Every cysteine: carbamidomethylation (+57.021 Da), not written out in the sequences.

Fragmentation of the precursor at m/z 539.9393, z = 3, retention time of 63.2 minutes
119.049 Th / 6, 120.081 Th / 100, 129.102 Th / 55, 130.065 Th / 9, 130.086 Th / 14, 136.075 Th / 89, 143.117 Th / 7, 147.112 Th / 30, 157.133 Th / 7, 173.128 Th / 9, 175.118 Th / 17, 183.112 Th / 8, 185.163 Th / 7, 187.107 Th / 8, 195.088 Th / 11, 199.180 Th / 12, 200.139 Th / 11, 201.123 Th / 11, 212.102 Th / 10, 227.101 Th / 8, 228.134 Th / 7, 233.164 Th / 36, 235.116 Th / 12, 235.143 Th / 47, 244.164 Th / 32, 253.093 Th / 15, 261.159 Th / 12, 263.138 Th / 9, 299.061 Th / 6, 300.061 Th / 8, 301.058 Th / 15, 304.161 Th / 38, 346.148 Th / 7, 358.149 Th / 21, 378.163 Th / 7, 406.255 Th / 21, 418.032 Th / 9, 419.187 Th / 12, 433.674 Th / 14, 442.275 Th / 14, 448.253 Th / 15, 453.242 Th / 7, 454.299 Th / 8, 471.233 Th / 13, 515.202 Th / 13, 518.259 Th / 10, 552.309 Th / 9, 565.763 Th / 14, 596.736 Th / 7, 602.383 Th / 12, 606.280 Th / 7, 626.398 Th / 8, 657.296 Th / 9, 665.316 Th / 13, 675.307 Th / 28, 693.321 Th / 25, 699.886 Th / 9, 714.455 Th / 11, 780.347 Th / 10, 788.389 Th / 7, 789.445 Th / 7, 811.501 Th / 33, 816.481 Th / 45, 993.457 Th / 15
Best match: FLLNHGGVDFVDER 99%
Chemical formula: C73H108N20O22 | Theoretical neutral mass: 1616.7947 Da | Precursor mass error: +0.8 ppm | Matched intensity: 25% | Bond coverage: 9 of 13 | Protein match: glutathione transferase (A0A7M6UDH8) | Position in protein: 20-33 | Neutral mass: 1616.796 Da | Residues the ladder does not order: F1-L2, L3-N4, G6-V8
Peak labels: y1 +R 175.118; y2 +E 304.161; y3 +D 419.187; y4 +V 518.259; y5 +F 665.316; y6 +D 780.347; y9 +GGV 993.457; y10++ +H 565.763; b2 +FL 261.159; a2 233.164; immonium F 120.081

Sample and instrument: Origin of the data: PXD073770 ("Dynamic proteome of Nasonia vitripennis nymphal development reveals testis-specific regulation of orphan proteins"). In terms of species, the sample is from Nasonia vitripennis. The peptides come from proteins digested with trypsin. Data acquired on Q Exactive HF.